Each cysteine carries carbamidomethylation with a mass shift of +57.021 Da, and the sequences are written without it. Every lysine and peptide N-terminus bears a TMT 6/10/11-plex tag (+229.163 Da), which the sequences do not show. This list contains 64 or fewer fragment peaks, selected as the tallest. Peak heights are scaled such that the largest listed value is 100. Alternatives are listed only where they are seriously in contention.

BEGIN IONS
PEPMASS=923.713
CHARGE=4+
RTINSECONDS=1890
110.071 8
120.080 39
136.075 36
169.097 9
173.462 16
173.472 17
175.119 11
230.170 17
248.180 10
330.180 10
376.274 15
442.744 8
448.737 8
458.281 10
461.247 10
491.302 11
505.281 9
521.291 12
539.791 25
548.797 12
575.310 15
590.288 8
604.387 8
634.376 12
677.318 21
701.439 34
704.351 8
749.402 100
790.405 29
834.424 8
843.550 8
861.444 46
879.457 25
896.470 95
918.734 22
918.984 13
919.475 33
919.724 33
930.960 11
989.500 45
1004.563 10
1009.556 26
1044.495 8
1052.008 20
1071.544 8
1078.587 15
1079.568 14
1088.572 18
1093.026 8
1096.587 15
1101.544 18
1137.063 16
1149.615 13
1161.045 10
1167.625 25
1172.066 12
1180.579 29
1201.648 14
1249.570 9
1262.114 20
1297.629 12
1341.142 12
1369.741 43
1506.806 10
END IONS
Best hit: QYLDFLSAYSAVNQGHCHPALVQALSEQASR as its M+2 isotope (secure)
Modifications: only the fixed ones | Elemental formula: C159[13C]4H250N45[15N]O50S | Theoretical neutral mass: 3688.8259 Da | Explained intensity: 68% | Species: Chaetomium thermophilum | Measured neutral mass: 3690.823 Da (M+2 peak) | Order not fixed by the main ion series: Q1-Y2, N13-Q14, G15-C17, P19-A20, Q28-S30
Explained peaks:
110.071: imm(H)
120.080: imm(F)
136.075: imm(Y)
169.097: internal PA
175.119: y1
230.170: intact tag
461.247: y4
521.291: b2
590.288: y5
634.376: b3
677.318: y6
749.402: b4
790.405: y7
861.444: y8
896.470: b5
930.960: y17++
989.500: y9
1009.556: b6
1052.008: y19++
1071.544: y10-NH3
1079.568: b7-NH3
1088.572: y10
1093.026: y20-NH3++
1096.587: b7
1101.544: y20++
1137.063: y21++
1149.615: b8-H2O
1161.045: b18++
1167.625: b8
1172.066: y22-NH3++
1180.579: y22++
1201.648: y11
1262.114: y23++
1297.629: y24++
1341.142: y25++
1369.741: y13
1506.806: y14

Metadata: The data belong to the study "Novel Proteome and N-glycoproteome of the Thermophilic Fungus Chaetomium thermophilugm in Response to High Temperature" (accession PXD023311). Species sampled: Thermochaetoides thermophila. Cleavage enzyme: trypsin. For these measurements the instrument was Q Exactive Plus and fragmentation was done by HCD.